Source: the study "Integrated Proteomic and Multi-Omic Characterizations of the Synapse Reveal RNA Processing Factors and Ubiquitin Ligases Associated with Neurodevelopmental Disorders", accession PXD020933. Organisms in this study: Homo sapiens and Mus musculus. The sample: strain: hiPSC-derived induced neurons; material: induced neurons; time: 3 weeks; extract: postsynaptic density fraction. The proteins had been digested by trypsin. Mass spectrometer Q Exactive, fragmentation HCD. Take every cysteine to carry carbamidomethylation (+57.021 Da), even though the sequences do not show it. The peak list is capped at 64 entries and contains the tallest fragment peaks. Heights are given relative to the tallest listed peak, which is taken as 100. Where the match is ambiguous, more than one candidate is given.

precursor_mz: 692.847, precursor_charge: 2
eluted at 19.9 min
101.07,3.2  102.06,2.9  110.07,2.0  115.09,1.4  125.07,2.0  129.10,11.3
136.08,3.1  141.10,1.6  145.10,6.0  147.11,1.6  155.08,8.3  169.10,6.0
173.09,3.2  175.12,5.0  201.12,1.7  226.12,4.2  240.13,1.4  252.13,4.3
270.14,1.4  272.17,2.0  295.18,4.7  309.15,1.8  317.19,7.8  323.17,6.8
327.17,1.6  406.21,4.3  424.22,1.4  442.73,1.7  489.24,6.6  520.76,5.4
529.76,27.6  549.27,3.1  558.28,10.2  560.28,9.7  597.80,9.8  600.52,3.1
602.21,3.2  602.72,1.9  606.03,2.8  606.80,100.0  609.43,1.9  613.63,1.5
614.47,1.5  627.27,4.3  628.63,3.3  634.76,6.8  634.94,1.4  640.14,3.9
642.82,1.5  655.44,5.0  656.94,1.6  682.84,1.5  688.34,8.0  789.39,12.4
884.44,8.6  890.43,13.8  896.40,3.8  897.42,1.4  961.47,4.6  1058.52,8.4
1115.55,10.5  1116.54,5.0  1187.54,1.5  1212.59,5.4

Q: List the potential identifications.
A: TAPGPATTQAGDAAR, probability 99%

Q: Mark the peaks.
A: y1 +R at 175.12, y3 +AA at 317.19, y5 +GD at 489.24, y6 +A at 560.28, y7 +Q at 688.34, y8 +T at 789.39, y9 +T at 890.43, y10 +A at 961.47, y11 +P at 1058.52, y11++ at 529.76, y12 +G at 1115.55, y12++ at 558.28, y13 +P at 1212.59, y13++ at 606.80, b2 +TA at 173.09, b3 +P at 270.14, b4 +G at 327.17, b5 +P at 424.22, y11-H2O++ at 520.76, y12-H2O++ at 549.27, y13-H2O++ at 597.80, b2-H2O at 155.08, b3-H2O at 252.13, b4-H2O at 309.15, b5-H2O at 406.21, a2 at 145.10, int(AP-CO) at 141.10, int(AP) at 169.10, int(APG) at 226.12, int(APGP) at 323.17, immonium Q at 101.07

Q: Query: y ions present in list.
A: y1, y3, y5, y6, y7, y8, y9, y10, y11, y12 and y13.